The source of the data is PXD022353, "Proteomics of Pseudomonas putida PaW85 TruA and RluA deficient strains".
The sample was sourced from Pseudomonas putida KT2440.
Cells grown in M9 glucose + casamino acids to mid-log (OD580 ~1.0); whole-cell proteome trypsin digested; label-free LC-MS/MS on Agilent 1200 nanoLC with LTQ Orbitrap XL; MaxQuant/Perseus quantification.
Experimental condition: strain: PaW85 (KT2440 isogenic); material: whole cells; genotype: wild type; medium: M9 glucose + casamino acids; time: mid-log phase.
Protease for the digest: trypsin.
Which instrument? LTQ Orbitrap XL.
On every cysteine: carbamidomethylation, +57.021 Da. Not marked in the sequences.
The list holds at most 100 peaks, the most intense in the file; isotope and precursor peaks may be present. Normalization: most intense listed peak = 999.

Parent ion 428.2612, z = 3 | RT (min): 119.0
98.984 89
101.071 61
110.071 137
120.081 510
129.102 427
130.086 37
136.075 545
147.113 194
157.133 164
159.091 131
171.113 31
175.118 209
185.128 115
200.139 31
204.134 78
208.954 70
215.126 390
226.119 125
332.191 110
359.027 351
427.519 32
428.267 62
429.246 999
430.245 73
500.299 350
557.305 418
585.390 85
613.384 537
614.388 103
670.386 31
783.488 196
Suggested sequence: MRVILLGAPGAGK
Match confidence: high, 99%
Modified residues: none
Theoretical neutral mass: 1281.7591 Da
Mass error: +2.1 ppm
Share of listed intensity explained: 47%
Cleavages seen: 8 of 12
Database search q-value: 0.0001
Organism: Pseudomonas putida
Peak annotations: 129.102 (y1-H2O) | 130.086 (y1-NH3) | 147.113 (y1) | 171.113 (internal LG) | 204.134 (y2) | 215.126 (y5^2) | 226.119 (internal GAP) | 332.191 (y4) | 500.299 (b4) | 557.305 (y7) | 585.390 (a5) | 613.384 (b5) | 614.388 (b5 13C) | 670.386 (y8) | 783.488 (b7)